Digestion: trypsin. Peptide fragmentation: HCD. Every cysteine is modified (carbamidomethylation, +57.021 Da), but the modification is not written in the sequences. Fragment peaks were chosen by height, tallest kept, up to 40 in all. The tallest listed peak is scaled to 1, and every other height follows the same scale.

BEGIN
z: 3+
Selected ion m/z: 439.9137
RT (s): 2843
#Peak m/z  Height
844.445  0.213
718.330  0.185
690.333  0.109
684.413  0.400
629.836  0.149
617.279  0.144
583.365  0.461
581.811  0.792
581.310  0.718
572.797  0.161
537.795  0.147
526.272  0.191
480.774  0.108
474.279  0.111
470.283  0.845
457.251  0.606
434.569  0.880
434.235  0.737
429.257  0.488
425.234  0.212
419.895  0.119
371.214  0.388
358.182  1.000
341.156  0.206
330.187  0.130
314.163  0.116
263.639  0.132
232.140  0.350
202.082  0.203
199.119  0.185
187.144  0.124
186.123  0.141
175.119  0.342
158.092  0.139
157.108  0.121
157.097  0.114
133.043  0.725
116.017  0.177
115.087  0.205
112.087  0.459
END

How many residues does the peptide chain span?
It contains 11 residues.

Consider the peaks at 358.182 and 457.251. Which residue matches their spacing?
The gap is 99.069, which matches valine (V), residue mass 99.068.

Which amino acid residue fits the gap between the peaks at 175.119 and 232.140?
The gap amounts to 57.021; the matching residue is glycine (G) at residue mass 57.021.

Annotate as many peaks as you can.
y1 175.119; y2 232.140; y8^2 480.774; y9^2 537.795; y10^2 581.310; b3 358.182; b4 457.251; b5 617.279; b6 718.330; y1-H2O 157.108; y1-NH3 158.092; y3-NH3 371.214; y4-NH3 470.283; y5-NH3 583.365; y6-NH3 684.413; y7-NH3 844.445; y10-NH3^2 572.797; b3-NH3 341.156; a3 330.187; a4 429.257; a6 690.333; precursor-NH3^3 434.235; SN internal 202.082; imm(R-NH3) 112.087; imm(C(cam)) 133.043; precursor-NH3^3 13C 434.569; y10^2 13C 581.811

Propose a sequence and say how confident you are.
RSNVCTLVRGR
Posterior probability: 0.99

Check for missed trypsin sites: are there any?
It contains 2, located after R1 and R9.

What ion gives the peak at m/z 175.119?
m/z 175.119, ion y1, the last residue (R), charge 1+.

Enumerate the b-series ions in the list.
b3, b4, b5 and b6.